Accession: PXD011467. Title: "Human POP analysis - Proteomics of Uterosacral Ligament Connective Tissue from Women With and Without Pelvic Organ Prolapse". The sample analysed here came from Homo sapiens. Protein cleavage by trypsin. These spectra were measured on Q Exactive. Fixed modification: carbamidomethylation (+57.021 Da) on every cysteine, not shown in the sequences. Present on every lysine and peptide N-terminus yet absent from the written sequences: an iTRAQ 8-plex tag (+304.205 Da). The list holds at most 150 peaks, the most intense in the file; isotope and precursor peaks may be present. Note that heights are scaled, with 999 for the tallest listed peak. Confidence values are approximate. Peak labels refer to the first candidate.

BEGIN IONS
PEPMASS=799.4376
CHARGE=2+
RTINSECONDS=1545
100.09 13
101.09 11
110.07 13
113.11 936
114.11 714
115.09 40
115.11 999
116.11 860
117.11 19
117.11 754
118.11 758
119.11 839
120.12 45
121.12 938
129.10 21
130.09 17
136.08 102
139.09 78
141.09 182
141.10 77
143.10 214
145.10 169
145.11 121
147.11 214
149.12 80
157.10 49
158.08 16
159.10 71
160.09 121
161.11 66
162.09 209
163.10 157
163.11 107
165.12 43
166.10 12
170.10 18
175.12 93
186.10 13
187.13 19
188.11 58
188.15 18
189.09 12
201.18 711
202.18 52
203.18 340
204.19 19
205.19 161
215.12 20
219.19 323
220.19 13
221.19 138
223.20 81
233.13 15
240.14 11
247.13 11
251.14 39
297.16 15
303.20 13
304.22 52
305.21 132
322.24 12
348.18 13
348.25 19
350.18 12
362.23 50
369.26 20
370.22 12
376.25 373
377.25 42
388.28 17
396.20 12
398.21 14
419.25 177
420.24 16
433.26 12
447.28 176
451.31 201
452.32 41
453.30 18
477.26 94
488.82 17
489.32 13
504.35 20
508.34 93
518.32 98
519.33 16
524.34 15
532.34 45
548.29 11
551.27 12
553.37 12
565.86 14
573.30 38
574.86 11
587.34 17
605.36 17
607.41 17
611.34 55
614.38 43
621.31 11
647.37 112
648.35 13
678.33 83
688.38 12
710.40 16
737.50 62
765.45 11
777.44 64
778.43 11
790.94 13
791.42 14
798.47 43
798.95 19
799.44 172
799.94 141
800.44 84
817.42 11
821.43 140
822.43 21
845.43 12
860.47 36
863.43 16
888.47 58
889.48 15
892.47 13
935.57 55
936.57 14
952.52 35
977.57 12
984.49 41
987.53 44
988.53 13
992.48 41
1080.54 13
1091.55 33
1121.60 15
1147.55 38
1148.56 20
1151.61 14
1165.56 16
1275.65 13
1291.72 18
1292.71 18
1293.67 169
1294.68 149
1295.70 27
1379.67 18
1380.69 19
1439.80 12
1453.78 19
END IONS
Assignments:
451.31 y1 +K
614.38 y2 +Y
777.44 y3 +Y
892.47 y4 +D
1080.54 y6 +ST
376.25 b1 +A
447.28 b2 +A
518.32 b3 +A
605.36 b4 +S
821.43 b6 +TD
984.49 b7 +Y
1147.55 b8 +Y
587.34 b4-H2O
688.38 b5-H2O
348.25 a1
136.08 immonium Y
113.11 tag reporter
114.11 tag reporter
115.11 tag reporter
116.11 tag reporter
117.11 tag reporter
117.11 tag reporter
118.11 tag reporter
119.11 tag reporter
120.12 tag reporter
121.12 tag reporter
377.25 b1 isotope
452.32 y1 isotope
519.33 b3 isotope
822.43 b6 isotope
ID: AAASTDYYK, 0.99
Elemental formula: C58[13C]14H112N16[15N]2O22 | Calculated mass: 1596.8609 Da | Error: -0.2 ppm | Share of listed intensity explained: 54% | Bonds covered: 8 of 8 | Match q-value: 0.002 | Taxon: Homo sapiens | Measured neutral mass: 1596.861 Da | Order not shown by the fragments: none
Probable co-eluting peptide: NIDSEEVGK (2+, m/z 799.94): y2 508.34, b2 532.34, y3 607.41, b3 647.37, b5 863.43, y6 952.52, b6 992.48, b7 1091.55, b8 1148.56